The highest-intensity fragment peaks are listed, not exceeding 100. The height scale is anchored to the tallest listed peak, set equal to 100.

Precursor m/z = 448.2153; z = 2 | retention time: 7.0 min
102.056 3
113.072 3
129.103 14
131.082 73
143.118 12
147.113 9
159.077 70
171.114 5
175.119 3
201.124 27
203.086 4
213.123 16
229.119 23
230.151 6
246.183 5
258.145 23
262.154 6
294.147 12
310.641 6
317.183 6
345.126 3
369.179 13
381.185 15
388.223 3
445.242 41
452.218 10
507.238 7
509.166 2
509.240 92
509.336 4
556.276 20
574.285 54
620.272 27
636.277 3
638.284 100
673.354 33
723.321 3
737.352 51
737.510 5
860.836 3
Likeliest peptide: SAVEGASM[Oxidation]K
P(correct): 99%
Elemental formula: C35H62N10O15S
Mass error: +4.9 ppm
Intensity explained: 90%
Source protein: inorganic diphosphatase (ppaC, Q72BJ9)
Position in protein: 187-195
Precursor neutral mass: 894.416 Da
Order not fixed by the main ion series: S1-A2
What each peak is: y6 (638.284), y5 (509.240), a2 (131.082), b2 (159.077), y6-CH4SO (574.285), y7 (737.352), y5-CH4SO (445.242), y7-CH4SO (673.354), y6-H2O (620.272), int(VE-CO) (201.124), int(VE) (229.119), b3 (258.145), y3 (381.185), y1-H2O (129.103), y7^2+ (369.179), y2 (294.147), int(AV-CO) (143.118), y4 (452.218), y1 (147.113), y3-CH4SO (317.183), y6-H2O^2+ (310.641), a3 (230.151), int(AV) (171.114), imm. E (102.056), y4-CH4SO (388.223)

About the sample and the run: Species in the dataset: Nitratidesulfovibrio vulgaris str. Hildenborough and Methanococcus maripaludis S2. Recorded for this sample: material: whole cells; medium: CCMA medium, anaerobic, 37 °C; time: stationary phase. Digestion was done with trypsin. Spectra were recorded on Orbitrap Exploris 480 using HCD fragmentation.